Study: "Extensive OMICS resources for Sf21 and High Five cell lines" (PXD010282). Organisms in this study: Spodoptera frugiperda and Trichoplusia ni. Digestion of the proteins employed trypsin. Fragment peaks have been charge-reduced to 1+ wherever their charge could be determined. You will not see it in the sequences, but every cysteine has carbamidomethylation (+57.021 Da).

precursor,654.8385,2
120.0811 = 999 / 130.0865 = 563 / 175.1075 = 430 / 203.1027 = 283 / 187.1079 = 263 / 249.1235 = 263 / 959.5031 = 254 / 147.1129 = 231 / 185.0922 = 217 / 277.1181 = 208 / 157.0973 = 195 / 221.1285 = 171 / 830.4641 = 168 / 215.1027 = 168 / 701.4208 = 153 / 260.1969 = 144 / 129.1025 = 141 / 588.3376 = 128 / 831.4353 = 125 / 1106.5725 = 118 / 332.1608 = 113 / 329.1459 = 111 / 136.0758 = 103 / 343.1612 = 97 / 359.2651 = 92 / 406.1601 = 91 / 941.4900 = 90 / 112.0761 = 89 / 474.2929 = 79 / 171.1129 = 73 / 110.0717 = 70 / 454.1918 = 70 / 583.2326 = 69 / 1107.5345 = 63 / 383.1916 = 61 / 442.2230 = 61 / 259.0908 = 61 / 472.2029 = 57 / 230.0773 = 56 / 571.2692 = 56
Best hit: TTFEELNDVIK (prob. 0.99)
Mods: none
Calculated mass: 1307.6609 Da
Error: +1.2 ppm
Explained intensity: 85%
Bond coverage: 9 of 10
Order not fixed by the main ion series: none
Fragment matches: y1 (147.1129) | y2 (260.1969) | y3 (359.2651) | y4 (474.2929) | y5 (588.3376) | y6 (701.4208) | y7 (830.4641) | y8 (959.5031) | y9 (1106.5725) | b2 (203.1027) | y1-H2O (129.1025) | y1-NH3 (130.0865) | y8-H2O (941.4900) | b2-H2O (185.0922) | b3-H2O (332.1608) | a2 (175.1075) | DV-CO internal (187.1079) | DV internal (215.1027) | TF-CO internal (221.1285) | ND internal (230.0773) | TF internal (249.1235) | EE internal (259.0908) | FE internal (277.1181) | NDV internal (329.1459) | LND internal (343.1612) | FEE internal (406.1601) | ELND internal (472.2029) | imm. F (120.0811)